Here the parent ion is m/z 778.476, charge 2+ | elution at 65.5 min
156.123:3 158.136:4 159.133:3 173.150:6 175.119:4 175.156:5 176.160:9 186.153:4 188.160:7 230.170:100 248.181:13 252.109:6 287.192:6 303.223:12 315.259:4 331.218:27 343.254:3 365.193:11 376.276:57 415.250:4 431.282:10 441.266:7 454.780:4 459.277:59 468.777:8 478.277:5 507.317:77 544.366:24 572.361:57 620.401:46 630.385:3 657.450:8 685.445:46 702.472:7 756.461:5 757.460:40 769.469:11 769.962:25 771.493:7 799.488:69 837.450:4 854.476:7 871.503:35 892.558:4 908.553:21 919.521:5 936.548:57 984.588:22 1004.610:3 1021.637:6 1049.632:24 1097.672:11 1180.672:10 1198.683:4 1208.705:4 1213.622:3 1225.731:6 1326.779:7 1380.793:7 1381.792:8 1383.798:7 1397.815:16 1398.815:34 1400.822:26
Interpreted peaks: 230.170 = whole tag; 252.109 = internal NH; 303.223 = a1; 331.218 = b1; 365.193 = internal LNH; 376.276 = y1; 431.282 = a2; 441.266 = b2-H2O; 459.277 = b2; 468.777 = b6²⁺; 478.277 = internal LLNH; 507.317 = y2; 544.366 = a3; 572.361 = b3; 620.401 = y3; 657.450 = a4; 685.445 = b4; 757.460 = y4; 769.469 = precursor-H2O²⁺; 769.962 = precursor-NH3²⁺; 771.493 = a5; 799.488 = b5; 854.476 = y5-NH3; 871.503 = y5; 908.553 = a6; 919.521 = b6-NH3; 936.548 = b6; 984.588 = y6; 1021.637 = a7; 1049.632 = b7; 1097.672 = y7; 1180.672 = b8; 1208.705 = y8-NH3; 1225.731 = y8
Best candidate: (tmt)-TQLLNHIMK(tmt)
Certainty: firm
Chemical formula: C64[13C]8H124N16[15N]2O17S
Intensity explained: 81%
Bond coverage: 8 of 8
Source protein: SD19278p (Tim23, Q8MRW1)
Observed mass: 1554.937 Da
Order taken from the database: none

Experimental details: Sample from Drosophila melanogaster. Recorded for this sample: run type: fraction series; strain: w1118; material: thorax (skeletal muscle), male; mixed conditions: age 1 week and 8 weeks; fraction: 15. Protease: trypsin. Instrument: Orbitrap Fusion, HCD.